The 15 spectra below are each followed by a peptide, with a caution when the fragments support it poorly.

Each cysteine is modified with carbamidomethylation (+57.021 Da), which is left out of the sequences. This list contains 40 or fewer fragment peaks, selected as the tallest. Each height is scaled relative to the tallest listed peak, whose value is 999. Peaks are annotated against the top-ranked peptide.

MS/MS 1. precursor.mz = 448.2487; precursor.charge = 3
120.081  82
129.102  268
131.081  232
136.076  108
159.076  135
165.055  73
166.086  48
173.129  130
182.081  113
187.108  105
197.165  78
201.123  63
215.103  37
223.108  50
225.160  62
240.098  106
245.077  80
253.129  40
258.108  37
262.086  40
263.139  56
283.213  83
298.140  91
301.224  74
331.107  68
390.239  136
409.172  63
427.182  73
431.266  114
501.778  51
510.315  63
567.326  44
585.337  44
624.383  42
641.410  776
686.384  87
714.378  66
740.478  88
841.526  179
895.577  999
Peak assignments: 131.081 a2 | 159.076 b2 | 510.315 internal PARGK | 624.383 y6-NH3 | 641.410 y6 | 740.478 y7 | 841.526 y8
Leading candidate: SAEDVTVPARGKL
Estimated probability: 90%
Next best: nothing close
PTMs: none
From protein: dUTP diphosphatase (dut-1, G5EET2)
Position in protein: 376-388
Stretches of unproven order: S1-A2, E3-V5, P8-L13

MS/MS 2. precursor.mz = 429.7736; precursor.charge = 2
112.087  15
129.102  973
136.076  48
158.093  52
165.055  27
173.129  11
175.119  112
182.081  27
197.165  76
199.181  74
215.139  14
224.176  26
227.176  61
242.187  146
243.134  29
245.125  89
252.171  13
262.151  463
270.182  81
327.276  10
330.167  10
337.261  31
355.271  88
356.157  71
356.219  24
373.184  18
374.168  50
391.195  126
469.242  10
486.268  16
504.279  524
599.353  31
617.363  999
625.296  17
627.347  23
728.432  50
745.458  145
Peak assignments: 112.087 immonium R-NH3 | 158.093 y1-NH3 | 175.119 y1 | 199.181 internal II-CO | 215.139 internal IE-CO | 224.176 b2-H2O | 227.176 internal II | 242.187 b2 | 243.134 internal IE | 245.125 y2-NH3 | 262.151 y2 | 327.276 a3 | 330.167 internal IES | 337.261 b3-H2O | 355.271 b3 | 356.219 internal IIE | 373.184 y3-H2O | 374.168 y3-NH3 | 391.195 y3 | 486.268 y4-H2O | 504.279 y4 | 599.353 y5-H2O | 617.363 y5 | 728.432 y6-NH3 | 745.458 y6
Leading candidate: LKIIESR
Estimated probability: 90%
Next best: nothing close
PTMs: none
Stretches of unproven order: none

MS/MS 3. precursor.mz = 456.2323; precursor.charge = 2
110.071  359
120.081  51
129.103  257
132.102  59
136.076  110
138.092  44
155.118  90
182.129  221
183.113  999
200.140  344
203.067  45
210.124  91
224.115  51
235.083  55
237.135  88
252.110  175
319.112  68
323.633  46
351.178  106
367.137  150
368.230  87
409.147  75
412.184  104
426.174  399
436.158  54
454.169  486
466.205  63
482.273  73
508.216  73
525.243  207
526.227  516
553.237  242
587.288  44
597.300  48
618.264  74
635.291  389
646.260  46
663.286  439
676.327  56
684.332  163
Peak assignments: 110.071 immonium H | 132.102 y1 | 200.140 a2 | 210.124 b2-H2O | 351.178 internal NHV | 367.137 internal DNH | 368.230 y3 | 412.184 b4-H2O | 454.169 internal SDNH | 466.205 internal DNHV | 482.273 y4 | 526.227 b5-H2O | 597.300 y5 | 663.286 b6-H2O | 684.332 y6
Leading candidate: QVSDNHVL
Estimated probability: 98%
Next best: nothing close
PTMs: none
From protein: Serine carboxypeptidase ctsa-1.1 (ctsa-1.1, P52717)
Position in protein: 39-46
Stretches of unproven order: Q1-V2, H6-V7

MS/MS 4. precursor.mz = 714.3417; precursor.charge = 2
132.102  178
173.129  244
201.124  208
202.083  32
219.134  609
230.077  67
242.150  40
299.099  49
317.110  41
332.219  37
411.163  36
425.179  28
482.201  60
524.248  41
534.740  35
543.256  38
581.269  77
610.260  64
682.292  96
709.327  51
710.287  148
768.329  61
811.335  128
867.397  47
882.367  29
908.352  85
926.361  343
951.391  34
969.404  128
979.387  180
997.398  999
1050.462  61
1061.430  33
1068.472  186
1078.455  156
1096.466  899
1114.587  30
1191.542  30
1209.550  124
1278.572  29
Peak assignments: none
Leading candidate: not identified

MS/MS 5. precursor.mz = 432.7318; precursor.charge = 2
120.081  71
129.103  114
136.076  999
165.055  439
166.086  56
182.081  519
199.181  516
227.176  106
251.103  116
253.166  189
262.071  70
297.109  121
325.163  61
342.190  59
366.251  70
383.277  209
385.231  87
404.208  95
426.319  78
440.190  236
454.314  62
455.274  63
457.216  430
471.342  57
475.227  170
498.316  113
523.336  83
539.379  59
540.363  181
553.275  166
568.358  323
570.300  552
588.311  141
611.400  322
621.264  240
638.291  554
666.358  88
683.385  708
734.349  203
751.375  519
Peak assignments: 136.076 immonium Y | 182.081 y1 | 199.181 a2 | 227.176 b2 | 297.109 y2 | 342.190 internal RAN | 366.251 b3-NH3 | 383.277 b3 | 426.319 a4 | 454.314 b4 | 455.274 internal IRAN | 457.216 internal RAND | 540.363 a5 | 568.358 b5 | 621.264 y5-NH3 | 638.291 y5 | 666.358 b6-NH3 | 683.385 b6 | 734.349 y6-NH3 | 751.375 y6
Leading candidate: IIRANDY
Estimated probability: 95%
Next best: nothing close
PTMs: none
From protein: Transmembrane protein (CELE_F13D12.5, Q19393)
Position in protein: 306-312
Stretches of unproven order: none

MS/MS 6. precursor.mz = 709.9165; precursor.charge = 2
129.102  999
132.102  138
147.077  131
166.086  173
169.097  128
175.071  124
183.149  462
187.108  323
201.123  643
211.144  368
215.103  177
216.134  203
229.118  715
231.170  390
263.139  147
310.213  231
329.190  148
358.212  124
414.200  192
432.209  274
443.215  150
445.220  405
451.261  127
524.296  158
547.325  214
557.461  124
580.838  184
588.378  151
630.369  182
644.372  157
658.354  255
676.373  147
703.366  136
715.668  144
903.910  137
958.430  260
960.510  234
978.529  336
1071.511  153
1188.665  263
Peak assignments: 132.102 y1 | 147.077 a2 | 175.071 b2 | 231.170 y2 | 310.213 internal PIV | 358.212 internal FPI | 414.200 b4-H2O | 432.209 b4 | 588.378 y5 | 644.372 b12^2 | 703.366 b7 | 960.510 b9-H2O | 978.529 b9 | 1188.665 b11
Leading candidate: SSKETGIKFPIVL
Estimated probability: 98%
Next best: nothing close
PTMs: none
From protein: ABC1 atypical kinase-like domain-containing protein (CELE_Y32H12A.7, A0A8S4QBT6)
Position in protein: 310-322
Stretches of unproven order: K3-E4, T5-I7, P10-I11

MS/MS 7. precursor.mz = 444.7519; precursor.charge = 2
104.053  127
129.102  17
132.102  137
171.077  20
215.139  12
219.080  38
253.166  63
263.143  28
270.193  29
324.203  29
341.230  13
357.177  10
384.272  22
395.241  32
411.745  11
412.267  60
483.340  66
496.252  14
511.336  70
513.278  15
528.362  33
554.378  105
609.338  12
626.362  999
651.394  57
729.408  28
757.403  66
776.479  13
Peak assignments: 104.053 immonium M | 132.102 y1 | 253.166 b2-NH3 | 263.143 y2 | 270.193 b2 | 324.203 b3-NH3 | 341.230 b3 | 357.177 internal AAVD | 384.272 a4 | 395.241 b4-NH3 | 412.267 b4 | 483.340 a5 | 511.336 b5 | 609.338 b6-NH3 | 626.362 b6 | 729.408 a7 | 757.403 b7
Leading candidate: IRAAVDML
Estimated probability: 95%
Next best: nothing close
PTMs: none
From protein: Isocitrate dehydrogenase [NAD] subunit, mitochondrial (idhg-1, Q20049)
Position in protein: 331-338
Stretches of unproven order: I1-R2

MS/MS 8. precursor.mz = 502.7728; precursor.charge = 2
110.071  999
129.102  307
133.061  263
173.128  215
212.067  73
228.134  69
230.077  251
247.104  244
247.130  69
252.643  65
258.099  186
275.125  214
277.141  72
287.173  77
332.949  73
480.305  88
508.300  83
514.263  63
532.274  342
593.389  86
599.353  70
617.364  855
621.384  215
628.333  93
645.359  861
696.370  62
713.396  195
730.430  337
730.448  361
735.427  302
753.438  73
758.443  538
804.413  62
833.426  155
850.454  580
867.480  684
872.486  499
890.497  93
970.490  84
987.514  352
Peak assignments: none
Leading candidate: no reliable match

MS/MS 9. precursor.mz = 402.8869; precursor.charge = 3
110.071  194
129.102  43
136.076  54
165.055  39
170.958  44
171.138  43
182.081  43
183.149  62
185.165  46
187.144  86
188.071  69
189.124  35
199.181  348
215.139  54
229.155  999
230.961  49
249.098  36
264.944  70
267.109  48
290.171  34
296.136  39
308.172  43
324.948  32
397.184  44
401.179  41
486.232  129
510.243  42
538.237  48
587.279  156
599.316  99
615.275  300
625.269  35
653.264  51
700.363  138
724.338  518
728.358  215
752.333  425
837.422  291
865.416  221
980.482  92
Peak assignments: 110.071 immonium H | 199.181 a2 | 229.155 y2 | 401.179 internal RDE | 486.232 internal VDRD | 538.237 internal RDEH | 980.482 y8
Leading candidate: LIVDRDEHPL
Estimated probability: 40%
Next best: anything else 60%

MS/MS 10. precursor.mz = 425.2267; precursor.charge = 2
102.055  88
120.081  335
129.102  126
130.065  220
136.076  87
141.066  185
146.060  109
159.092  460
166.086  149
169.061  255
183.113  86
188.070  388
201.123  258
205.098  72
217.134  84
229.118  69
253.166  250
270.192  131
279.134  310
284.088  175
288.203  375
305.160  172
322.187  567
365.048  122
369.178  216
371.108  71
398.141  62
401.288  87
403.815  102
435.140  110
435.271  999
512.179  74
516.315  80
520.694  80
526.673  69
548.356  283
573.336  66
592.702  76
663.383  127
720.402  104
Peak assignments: 102.055 a1 | 120.081 immonium F | 166.086 y1 | 169.061 b2-H2O | 201.123 internal DI-CO | 229.118 internal DI | 270.192 internal IR | 284.088 b3-H2O | 305.160 y2-NH3 | 322.187 y2 | 435.271 y3 | 548.356 y4 | 663.383 y5 | 720.402 y6
Leading candidate: EGDIIRF
Estimated probability: 99%
Next best: nothing close
PTMs: none
From protein: Importin N-terminal domain-containing protein (imb-1, Q9BIB8)
Position in protein: 843-849
Stretches of unproven order: none

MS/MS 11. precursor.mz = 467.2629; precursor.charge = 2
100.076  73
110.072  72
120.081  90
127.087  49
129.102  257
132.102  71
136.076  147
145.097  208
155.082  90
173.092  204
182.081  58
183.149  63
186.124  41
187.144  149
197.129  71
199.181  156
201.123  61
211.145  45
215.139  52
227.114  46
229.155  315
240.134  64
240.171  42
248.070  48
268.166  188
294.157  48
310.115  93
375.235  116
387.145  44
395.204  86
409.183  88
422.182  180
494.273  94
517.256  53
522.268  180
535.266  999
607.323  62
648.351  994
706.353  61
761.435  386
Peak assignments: 132.102 y1 | 145.097 a2 | 155.082 b2-H2O | 173.092 b2 | 187.144 internal TI-CO | 197.129 internal TI-H2O | 215.139 internal TI | 248.070 internal CS | 268.166 b3-H2O | 375.235 y3 | 517.256 y4-H2O | 535.266 y4 | 648.351 y5 | 761.435 y6
Leading candidate: ATIICSRL
Estimated probability: 98%
Next best: nothing close
PTMs: only the fixed ones
From protein: Acyl-CoA dehydrogenase family member 9, mitochondrial (acdh-13, H2KYN3)
Position in protein: 563-570
Stretches of unproven order: A1-T2, S6-R7

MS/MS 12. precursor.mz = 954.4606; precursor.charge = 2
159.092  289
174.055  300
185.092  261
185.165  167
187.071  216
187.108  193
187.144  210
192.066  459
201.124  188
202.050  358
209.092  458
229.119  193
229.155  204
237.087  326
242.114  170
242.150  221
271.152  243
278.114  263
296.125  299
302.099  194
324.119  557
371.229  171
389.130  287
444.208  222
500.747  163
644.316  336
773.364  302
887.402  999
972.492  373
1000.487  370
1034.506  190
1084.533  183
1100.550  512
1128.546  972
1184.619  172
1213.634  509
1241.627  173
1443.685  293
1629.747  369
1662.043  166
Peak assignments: 271.152 b2 | 302.099 internal DAD | 389.130 internal SDAD | 444.208 internal QLSD | 500.747 b8^2 | 644.316 b5 | 773.364 b6 | 887.402 b7 | 972.492 a8 | 1000.487 b8 | 1100.550 a9 | 1128.546 b9 | 1213.634 a10 | 1241.627 b10 | 1443.685 b12 | 1629.747 b14
Leading candidate: RNPFEENIQLSDADIF
Estimated probability: 99%
Next best: nothing close
PTMs: none
From protein: Leucine--tRNA ligase (lars-1, Q09996)
Position in protein: 1139-1154
Stretches of unproven order: R1-N2, P3-E5, S11-D12, A13-D14, I15-F16

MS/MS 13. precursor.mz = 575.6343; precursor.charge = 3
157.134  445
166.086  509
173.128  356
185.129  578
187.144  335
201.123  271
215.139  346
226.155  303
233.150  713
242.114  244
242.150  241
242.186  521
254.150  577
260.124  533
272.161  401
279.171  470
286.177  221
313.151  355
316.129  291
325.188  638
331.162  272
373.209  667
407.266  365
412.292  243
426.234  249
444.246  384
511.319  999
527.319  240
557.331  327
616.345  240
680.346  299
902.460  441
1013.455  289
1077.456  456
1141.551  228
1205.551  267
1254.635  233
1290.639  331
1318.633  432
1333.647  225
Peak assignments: 166.086 y1 | 242.186 b2 | 279.171 y2 | 407.266 y3 | 1141.551 b11-CH4SO | 1205.551 b11 | 1254.635 b12-CH4SO | 1290.639 a12 | 1318.633 b12
Leading candidate: IKNGSEEM[Oxidation]KDGIKIF
Estimated probability: 50%
Next best: anything else 50%

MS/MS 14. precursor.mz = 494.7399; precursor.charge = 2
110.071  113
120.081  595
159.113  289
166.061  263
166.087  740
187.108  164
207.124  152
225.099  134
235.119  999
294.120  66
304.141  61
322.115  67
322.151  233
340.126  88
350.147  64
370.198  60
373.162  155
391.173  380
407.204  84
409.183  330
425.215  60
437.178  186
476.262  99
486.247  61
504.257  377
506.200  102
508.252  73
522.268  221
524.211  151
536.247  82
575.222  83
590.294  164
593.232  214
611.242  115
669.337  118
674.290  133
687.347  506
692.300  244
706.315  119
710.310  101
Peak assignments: 110.071 immonium H | 120.081 immonium F | 159.113 a2 | 166.087 y1 | 187.108 b2 | 304.141 internal PHS-H2O | 322.151 internal PHS | 350.147 internal DPH | 409.183 internal PHSS | 425.215 internal HSSI | 437.178 internal SDPH | 508.252 a5 | 522.268 internal PHSSI | 536.247 b5 | 590.294 y5 | 669.337 y6-H2O | 687.347 y6 | 692.300 b7-H2O | 710.310 b7
Leading candidate: VSDPHSSIF
Estimated probability: 99%
Next best: nothing close
PTMs: none
Stretches of unproven order: V1-S2

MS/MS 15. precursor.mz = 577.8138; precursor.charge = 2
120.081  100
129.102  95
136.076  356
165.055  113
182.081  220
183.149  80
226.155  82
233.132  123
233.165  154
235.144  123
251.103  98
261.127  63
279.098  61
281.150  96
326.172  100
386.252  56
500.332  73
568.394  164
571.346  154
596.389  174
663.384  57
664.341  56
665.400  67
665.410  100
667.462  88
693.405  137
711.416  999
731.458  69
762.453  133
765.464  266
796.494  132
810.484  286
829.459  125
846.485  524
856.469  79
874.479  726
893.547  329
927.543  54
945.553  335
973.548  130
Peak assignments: 136.076 immonium Y | 182.081 y1 | 251.103 internal DY-CO | 279.098 internal DY | 281.150 y2 | 326.172 internal PLD | 386.252 b3 | 568.394 a5 | 596.389 b5 | 693.405 b6-H2O | 711.416 b6 | 846.485 a7 | 856.469 b7-H2O | 874.479 b7 | 945.553 a8 | 973.548 b8
Leading candidate: RKTPLDYVY
Estimated probability: 95%
Next best: nothing close
PTMs: none
From protein: NADH dehydrogenase [ubiquinone] 1 alpha subcomplex subunit 9, mitochondrial (nduf-9, Q9N3H3)
Position in protein: 235-243
Stretches of unproven order: R1-T3, P4-L5

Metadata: organism=Caenorhabditis elegans. Proteins were subjected to digestion with chymotrypsin.